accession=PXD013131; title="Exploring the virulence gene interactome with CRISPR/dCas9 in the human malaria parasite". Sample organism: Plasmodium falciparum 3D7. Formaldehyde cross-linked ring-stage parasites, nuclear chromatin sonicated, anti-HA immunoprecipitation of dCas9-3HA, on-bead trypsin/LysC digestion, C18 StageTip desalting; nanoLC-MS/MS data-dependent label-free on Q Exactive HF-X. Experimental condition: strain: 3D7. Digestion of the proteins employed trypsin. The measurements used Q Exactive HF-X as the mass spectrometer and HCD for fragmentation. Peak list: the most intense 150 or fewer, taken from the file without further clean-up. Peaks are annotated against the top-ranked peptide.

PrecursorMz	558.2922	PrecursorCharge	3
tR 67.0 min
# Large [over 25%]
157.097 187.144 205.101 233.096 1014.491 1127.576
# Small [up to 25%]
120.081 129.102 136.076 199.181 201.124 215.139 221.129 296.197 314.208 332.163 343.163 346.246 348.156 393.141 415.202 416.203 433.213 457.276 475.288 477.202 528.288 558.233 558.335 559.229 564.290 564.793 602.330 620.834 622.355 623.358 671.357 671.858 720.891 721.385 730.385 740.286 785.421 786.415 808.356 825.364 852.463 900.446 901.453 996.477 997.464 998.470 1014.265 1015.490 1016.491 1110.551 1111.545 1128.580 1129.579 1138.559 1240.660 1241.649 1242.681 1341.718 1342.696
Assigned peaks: 346.246 is y3, 475.288 is y4, 622.355 is y5, 785.421 is y6, 900.446 is y7, 1014.491 is y8, 1127.576 is y9, 564.290 is y9(2+), 1240.660 is y10, 620.834 is y10(2+), 1341.718 is y11, 671.357 is y11(2+), 720.891 is y12(2+), 786.415 is y13(2+), 233.096 is b2, 332.163 is b3, 433.213 is b4, 129.102 is y1-H2O, 457.276 is y4-H2O, 996.477 is y8-H2O, 997.464 is y8-NH3, 1110.551 is y9-NH3, 415.202 is b4-H2O, 528.288 is b5-H2O, 205.101 is a2, 187.144 is int TI-CO, 201.124 is int VT, 215.139 is int TI, 296.197 is int VTI-H2O, 314.208 is int VTI, 343.163 is int IND, 348.156 is int FEA, 393.141 is int NDY, 120.081 is immonium F, 136.076 is immonium Y, 416.203 is b4-H2O isotope, 564.793 is y9(2+) isotope, 623.358 is y5 isotope, 671.858 is y11(2+) isotope, 901.453 is y7 isotope, 998.470 is y8-NH3 isotope, 1015.490 is y8 isotope, 1016.491 is y8 2nd isotope, 1111.545 is y9-NH3 isotope, 1128.580 is y9 isotope, 1129.579 is y9 2nd isotope
Putative IDs: {"TMVTIINDYFEAKK": "firm"}
Molecular formula: C76H121N17O23S
Calculated mass: 1671.8542 Da
Intensity explained: 75%
Cleavages seen: 11 of 13
Source protein: Rhoptry-associated protein 1 (PF3D7_1410400, Q8ILZ1)
Residues: 689-702
Taxon: Plasmodium falciparum
Stretches of unproven order: A12-K14